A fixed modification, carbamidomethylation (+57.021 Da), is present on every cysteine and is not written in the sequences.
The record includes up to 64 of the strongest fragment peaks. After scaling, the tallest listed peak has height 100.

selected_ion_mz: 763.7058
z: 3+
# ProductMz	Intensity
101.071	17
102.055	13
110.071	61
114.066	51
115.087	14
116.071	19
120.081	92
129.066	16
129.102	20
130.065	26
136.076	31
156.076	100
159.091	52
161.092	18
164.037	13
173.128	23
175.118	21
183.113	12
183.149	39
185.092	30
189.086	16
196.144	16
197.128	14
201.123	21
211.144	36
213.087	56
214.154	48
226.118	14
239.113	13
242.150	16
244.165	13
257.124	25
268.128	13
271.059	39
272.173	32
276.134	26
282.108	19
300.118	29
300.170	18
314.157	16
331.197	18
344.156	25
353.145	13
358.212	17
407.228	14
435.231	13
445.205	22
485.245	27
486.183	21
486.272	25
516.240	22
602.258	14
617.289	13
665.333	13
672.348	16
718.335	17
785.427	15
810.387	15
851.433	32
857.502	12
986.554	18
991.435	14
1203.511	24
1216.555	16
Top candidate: TSPIFQWLIPDSADTTATSTH
How sure: confident
Mods: none
Molecular formula: C102H153N25O35
Calculated mass: 2288.0961 Da
Mass error: -0.2 ppm
Explained intensity: 44%
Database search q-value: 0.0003
Organism: Rattus norvegicus
Peptide ends: one end was not made by the enzyme
Fragment ions: 156.076: y1 | 257.124: y2 | 129.066: y2++ | 344.156: y3 | 445.205: y4 | 516.240: y5 | 617.289: y6 | 718.335: y7 | 991.435: y10 | 1203.511: y12 | 602.258: y12++ | 189.086: b2 | 239.113: y2-H2O | 268.128: b3-H2O | 161.092: a2 | 282.108: internal-PDS-H2O | 300.118: internal-PDS | 358.212: internal-PIF | 486.183: internal-PDSAD | 486.272: internal-PIFQ | 672.348: internal-PIFQW | 101.071: Imm-Q | 110.071: Imm-H | 120.081: Imm-F | 159.091: Imm-W

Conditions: The origin of the sample is Rattus norvegicus. Sample conditions: method: nanoLC-MS/MS, data-dependent acquisition, label-free. Digest: trypsin.